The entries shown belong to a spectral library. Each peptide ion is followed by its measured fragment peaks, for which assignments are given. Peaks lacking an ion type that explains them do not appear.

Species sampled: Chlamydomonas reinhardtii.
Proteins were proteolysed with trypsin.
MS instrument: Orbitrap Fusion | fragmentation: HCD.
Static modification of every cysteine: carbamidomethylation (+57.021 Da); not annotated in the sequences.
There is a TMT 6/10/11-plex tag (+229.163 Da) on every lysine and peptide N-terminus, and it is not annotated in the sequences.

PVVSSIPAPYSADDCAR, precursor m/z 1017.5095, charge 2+
175.118 11 y1
230.171 49 intact tag
398.293 21 a2
406.187 27 y3
426.293 32 b2
521.208 24 y4
525.360 29 b3
612.389 23 b4
681.410 25 b5-H2O
699.422 44 b5
784.510 12 a6
794.494 21 b6-H2O
812.510 53 b6
980.592 18 b8
1008.522 13 precursor-H2O 2+
1009.033 23 precursor-H2O 2+ isotope
1054.425 12 y9
1222.515 100 y11
1422.612 10 y13
1509.652 20 y14
Match confidence: 0.99